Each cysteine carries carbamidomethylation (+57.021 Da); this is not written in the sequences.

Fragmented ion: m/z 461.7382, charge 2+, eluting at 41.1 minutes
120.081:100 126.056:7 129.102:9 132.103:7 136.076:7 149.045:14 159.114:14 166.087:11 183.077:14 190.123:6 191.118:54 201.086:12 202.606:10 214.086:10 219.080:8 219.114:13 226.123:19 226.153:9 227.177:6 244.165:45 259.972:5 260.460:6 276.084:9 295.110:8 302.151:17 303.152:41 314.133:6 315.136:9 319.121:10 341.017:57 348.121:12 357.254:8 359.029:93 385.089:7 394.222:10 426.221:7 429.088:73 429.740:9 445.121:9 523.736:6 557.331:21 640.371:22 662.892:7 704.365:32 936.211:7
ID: AFM(ox)AELPK [99%]
Calculated monoisotopic mass: 921.4630 Da | Explained intensity: 41% | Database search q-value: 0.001 | Protein: DNA, SC011 (AO090011000131, Q2U185) | Position in protein: 323-330 | Taxon: Aspergillus oryzae | Measured neutral mass: 921.462 Da
Matched peaks: {"y2": 244.165, "y3": 357.254, "y5": 557.331, "y6": 704.365, "y7^2+": 426.221, "b2": 219.114, "y1-H2O": 129.102, "y6-CH4SO": 640.371, "y7-CH4SO^2+": 394.222, "b3-CH4SO": 302.151, "a2": 191.118, "prec-CH4SO^2+": 429.740, "int M(ox)AE": 348.121, "imm(F)": 120.081}

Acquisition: Species listed for the study: Lathyrus oleraceus and Aspergillus oryzae RIB40. Sample conditions: material: aqueous extract of colonized pea; time: 7 days; medium: whole yellow pea (solid-state fermentation). For digestion, trypsin was used. For these measurements the instrument was Orbitrap Exploris 480.